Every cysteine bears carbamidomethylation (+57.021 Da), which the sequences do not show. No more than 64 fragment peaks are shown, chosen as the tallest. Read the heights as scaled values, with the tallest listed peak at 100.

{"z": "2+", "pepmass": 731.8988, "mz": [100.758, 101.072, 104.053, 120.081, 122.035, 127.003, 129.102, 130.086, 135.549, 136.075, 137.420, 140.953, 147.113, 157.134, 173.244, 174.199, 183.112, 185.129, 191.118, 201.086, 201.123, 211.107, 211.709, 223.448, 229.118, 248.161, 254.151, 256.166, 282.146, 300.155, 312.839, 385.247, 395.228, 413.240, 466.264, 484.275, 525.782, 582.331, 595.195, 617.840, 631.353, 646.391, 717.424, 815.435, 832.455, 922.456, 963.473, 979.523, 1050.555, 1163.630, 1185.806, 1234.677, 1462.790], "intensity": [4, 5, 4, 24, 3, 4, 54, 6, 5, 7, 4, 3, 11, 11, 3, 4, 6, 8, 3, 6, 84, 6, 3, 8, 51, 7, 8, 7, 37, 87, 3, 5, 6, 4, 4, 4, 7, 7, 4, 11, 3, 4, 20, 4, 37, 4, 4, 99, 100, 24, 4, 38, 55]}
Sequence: EVALAFDAIRETK
How sure: 0.99
Next best: none close
PTMs: none
Chemical formula: C65H107N17O21
Intensity explained: 89%
Cleavages seen: 9 of 12
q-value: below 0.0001
Taxon: Nitrososphaera viennensis
Observed mass: 1461.783 Da
Order not shown by the fragments: E1-V2, I9-E11
Fragment matches: 120.081: immonium F, 129.102: y1-H2O, 130.086: y1-NH3, 147.113: y1, 157.134: AL-CO internal, 185.129: AL internal, 201.123: a2, 211.107: b2-H2O, 229.118: b2, 248.161: y2, 256.166: ALA internal, 282.146: b3-H2O, 300.155: b3, 385.247: a4, 395.228: b4-H2O, 413.240: b4, 466.264: b5-H2O, 484.275: b5, 525.782: y9²⁺, 582.331: y10²⁺, 617.840: y11²⁺, 631.353: b6, 646.391: y5, 717.424: y6, 815.435: y7-NH3, 832.455: y7, 979.523: y8, 1050.555: y9, 1163.630: y10, 1234.677: y11, 1462.790: prec

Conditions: The material is from Nitrososphaera viennensis EN76. Conditions of this sample: strain: EN76; material: cells; treatment: copper limitation (TETA chelator); time: 13 days; extract: TRIzol protein extract. Protease for the digest: trypsin. Instrument used: Q Exactive Plus. Peaks come from MaxQuant's processed lists, in which most multiply charged fragments are given as 1+.